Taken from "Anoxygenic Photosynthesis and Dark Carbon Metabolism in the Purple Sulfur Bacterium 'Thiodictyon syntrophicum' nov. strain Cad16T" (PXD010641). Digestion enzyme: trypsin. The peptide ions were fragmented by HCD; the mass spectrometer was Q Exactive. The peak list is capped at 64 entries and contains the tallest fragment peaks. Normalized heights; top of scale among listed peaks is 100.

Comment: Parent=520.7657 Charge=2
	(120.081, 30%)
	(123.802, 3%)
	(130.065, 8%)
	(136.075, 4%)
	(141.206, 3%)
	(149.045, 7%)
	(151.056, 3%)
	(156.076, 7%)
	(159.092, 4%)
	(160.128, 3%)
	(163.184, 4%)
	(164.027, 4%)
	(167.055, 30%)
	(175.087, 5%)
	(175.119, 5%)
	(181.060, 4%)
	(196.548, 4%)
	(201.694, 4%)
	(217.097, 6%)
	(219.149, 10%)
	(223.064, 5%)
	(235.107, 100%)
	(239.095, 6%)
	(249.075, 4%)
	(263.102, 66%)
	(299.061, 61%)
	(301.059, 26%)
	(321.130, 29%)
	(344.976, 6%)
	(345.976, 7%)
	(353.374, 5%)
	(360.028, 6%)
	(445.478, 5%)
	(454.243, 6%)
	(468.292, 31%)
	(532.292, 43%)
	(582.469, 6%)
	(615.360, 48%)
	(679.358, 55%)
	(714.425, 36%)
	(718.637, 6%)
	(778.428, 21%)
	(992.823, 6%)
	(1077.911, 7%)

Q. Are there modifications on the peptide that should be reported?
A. Yes, specifically oxidation on M6.

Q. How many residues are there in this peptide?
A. A total of 8 residues.

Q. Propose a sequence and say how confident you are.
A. DFVFPM(+15.99)LR - 0.99

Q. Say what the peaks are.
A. y(1) 175.119 | y(4) 532.292 | y(5) 679.358 | y(6) 778.428 | b(2) 263.102 | y(4)-64 468.292 | y(5)-64 615.360 | y(6)-64 714.425 | a(2) 235.107 | F immonium 120.081

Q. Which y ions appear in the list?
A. y1, y4, y5 and y6.

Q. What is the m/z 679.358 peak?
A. That peak, m/z 679.358, is y(5): the last 5 residues (FPMLR), charge 1+.

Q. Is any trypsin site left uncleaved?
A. No missed cleavages.